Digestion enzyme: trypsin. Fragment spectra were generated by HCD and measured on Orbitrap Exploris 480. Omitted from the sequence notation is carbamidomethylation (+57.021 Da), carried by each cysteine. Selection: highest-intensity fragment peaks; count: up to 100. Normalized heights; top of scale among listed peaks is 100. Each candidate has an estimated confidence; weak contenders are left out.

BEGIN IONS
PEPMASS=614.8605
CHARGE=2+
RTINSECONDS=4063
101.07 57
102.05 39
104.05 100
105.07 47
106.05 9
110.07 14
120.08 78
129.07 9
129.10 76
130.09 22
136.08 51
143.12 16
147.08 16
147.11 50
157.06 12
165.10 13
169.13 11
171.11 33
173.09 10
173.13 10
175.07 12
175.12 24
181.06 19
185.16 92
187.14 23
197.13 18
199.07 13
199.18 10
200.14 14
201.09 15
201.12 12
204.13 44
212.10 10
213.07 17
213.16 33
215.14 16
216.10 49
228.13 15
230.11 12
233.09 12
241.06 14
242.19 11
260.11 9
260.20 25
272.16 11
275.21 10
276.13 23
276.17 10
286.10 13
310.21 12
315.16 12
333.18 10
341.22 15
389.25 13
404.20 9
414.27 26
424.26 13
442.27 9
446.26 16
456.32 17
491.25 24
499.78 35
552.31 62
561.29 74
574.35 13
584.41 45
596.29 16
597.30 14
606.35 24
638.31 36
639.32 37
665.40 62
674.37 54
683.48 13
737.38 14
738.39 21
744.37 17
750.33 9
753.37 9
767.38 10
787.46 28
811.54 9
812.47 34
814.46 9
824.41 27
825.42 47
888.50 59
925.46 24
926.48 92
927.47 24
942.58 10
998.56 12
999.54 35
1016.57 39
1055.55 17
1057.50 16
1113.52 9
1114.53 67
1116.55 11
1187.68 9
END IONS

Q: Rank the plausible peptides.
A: IVQTLIN(deam)GELK [confident, 99%]

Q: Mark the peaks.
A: {"147.11": "y(1)+", "260.20": "y(2)+", "389.25": "y(3)+", "446.26": "y(4)+", "561.29": "y(5)+", "674.37": "y(6)+", "787.46": "y(7)+", "888.50": "y(8)+", "1016.57": "y(9)+", "213.16": "b(2)+", "341.22": "b(3)+", "442.27": "b(4)+", "129.10": "y(1)-H2O+", "130.09": "y(1)-NH3+", "242.19": "y(2)-H2O+", "998.56": "y(9)-H2O+", "999.54": "y(9)-NH3+", "499.78": "y(9)-H2O++", "424.26": "b(4)-H2O+", "185.16": "a(2)+", "414.27": "a(4)+", "606.35": "prec-NH3++", "101.07": "immonium Q", "102.05": "immonium E"}